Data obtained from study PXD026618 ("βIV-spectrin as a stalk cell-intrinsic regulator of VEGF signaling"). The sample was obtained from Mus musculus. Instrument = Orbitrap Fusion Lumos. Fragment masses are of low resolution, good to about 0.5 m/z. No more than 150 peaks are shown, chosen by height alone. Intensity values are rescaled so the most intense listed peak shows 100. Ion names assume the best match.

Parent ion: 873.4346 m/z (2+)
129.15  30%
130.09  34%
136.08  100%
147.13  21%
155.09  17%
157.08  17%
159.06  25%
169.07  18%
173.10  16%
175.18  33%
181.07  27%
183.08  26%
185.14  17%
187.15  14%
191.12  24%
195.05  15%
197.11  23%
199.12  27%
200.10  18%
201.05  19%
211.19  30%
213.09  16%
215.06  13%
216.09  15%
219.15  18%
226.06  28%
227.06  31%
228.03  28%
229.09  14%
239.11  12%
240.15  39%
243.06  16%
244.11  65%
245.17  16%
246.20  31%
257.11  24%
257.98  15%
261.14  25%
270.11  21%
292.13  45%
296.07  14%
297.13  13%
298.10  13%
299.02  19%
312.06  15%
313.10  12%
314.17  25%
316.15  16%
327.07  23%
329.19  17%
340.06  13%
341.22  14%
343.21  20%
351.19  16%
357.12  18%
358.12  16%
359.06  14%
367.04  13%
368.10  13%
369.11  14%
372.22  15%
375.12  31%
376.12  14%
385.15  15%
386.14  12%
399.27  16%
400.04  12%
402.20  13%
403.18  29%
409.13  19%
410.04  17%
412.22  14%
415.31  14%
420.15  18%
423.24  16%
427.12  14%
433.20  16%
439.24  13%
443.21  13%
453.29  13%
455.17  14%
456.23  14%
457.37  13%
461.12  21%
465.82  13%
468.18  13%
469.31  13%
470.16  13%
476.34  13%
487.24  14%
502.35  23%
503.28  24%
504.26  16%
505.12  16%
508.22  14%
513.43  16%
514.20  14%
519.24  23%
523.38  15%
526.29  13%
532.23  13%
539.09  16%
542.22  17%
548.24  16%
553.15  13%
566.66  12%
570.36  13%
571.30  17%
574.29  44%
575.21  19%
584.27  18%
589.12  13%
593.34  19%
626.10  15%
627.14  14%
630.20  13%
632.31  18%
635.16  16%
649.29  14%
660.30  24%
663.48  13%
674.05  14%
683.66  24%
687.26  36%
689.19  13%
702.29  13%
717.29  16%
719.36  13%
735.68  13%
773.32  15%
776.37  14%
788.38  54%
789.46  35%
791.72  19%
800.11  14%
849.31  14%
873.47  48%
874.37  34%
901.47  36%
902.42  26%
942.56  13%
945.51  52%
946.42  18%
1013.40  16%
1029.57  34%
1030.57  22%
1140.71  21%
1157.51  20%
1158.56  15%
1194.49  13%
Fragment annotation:
175.18,y1
246.20,y2
375.12,y3
503.28,y4
574.29,y5
687.26,y6
788.38,y7
901.47,y8
1029.57,y9
298.10,b2
461.12,b3
589.12,b4
717.29,b5
157.08,y1-H2O
270.11,a2
433.20,a3
136.08,imm(Y)
159.06,imm(W)
575.21,y5+i
789.46,y7+i
902.42,y8+i
1030.57,y9+i
Suggested sequence: (pyro)-QWYQQQLTLAQEAR 99%
PTMs: cyclisation to pyroglutamate on the N-terminus; Monoisotopic mass: 1744.8533 Da; Error: +0.8 ppm; Cleavages seen: 12 of 13; Source protein: Golgin subfamily A member 3 (Golga3, P55937); Protein positions: 572-585; Precursor neutral mass: 1744.855 Da